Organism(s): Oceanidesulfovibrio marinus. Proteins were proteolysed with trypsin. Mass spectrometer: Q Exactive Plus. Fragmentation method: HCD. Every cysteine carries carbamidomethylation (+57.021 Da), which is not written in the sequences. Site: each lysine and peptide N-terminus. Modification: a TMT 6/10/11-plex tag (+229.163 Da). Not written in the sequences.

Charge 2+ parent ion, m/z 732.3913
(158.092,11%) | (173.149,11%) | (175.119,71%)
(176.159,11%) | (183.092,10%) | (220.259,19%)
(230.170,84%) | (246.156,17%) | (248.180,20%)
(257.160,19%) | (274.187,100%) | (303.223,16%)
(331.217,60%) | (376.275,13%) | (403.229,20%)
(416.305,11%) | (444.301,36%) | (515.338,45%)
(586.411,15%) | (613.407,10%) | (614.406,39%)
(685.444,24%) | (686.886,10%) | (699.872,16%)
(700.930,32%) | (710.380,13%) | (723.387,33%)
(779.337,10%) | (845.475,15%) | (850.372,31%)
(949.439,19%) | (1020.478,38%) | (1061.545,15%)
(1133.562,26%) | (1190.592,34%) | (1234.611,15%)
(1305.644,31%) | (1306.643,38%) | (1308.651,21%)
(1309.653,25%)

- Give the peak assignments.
  175.119	y1 +R
274.187	y2 +V
403.229	y3 +E
779.337	y6 +CSE
850.372	y7 +A
949.439	y8 +V
1020.478	y9 +A
1133.562	y10 +I
331.217	b1 +T
444.301	b2 +I
515.338	b3 +A
614.406	b4 +V
685.444	b5 +A
845.475	b6 +C
1061.545	b8 +SE
1190.592	b9 +E
158.092	y1-NH3
257.160	y2-NH3
303.223	a1
416.305	a2
586.411	a4
723.387	prec-H2O++
230.170	tag ion

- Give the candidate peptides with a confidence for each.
  #1 TIAVACSEEVR [99%]

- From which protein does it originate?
  Holliday junction branch migration complex subunit RuvB (ruvB, A0A6P1ZI36), residues 273 to 283.